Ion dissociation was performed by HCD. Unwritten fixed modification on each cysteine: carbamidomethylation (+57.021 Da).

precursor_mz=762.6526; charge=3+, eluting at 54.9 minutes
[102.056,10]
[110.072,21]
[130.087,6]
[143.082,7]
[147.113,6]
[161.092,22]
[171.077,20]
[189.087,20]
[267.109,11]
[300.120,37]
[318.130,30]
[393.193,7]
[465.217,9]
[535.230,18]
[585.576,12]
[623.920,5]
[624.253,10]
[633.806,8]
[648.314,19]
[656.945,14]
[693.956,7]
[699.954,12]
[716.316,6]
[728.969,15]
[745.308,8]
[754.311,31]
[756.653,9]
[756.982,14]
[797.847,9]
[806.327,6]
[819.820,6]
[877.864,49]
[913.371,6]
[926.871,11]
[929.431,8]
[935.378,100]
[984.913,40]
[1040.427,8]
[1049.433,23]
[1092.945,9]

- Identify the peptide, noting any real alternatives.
  1) TSEVN(deam)CYRCGESGHLAREC | secure, 99%

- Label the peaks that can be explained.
  102.056 -> E immonium | 110.072 -> H immonium | 161.092 -> a2 | 171.077 -> b2-H2O | 189.087 -> b2 | 300.120 -> b3-H2O | 318.130 -> b3 | 393.193 -> y6++ | 465.217 -> y8++ | 535.230 -> y4 | 648.314 -> y5 | 656.945 -> y16+++ | 699.954 -> y17+++ | 716.316 -> y12++ | 728.969 -> y18+++ | 756.653 -> parent-H2O+++ | 756.982 -> parent-NH3+++ | 797.847 -> y13++ | 819.820 -> b14++ | 877.864 -> y14++ | 926.871 -> y15-NH3++ | 929.431 -> y8 | 935.378 -> y15++ | 984.913 -> y16++ | 1040.427 -> y17-H2O++ | 1049.433 -> y17++ | 1092.945 -> y18++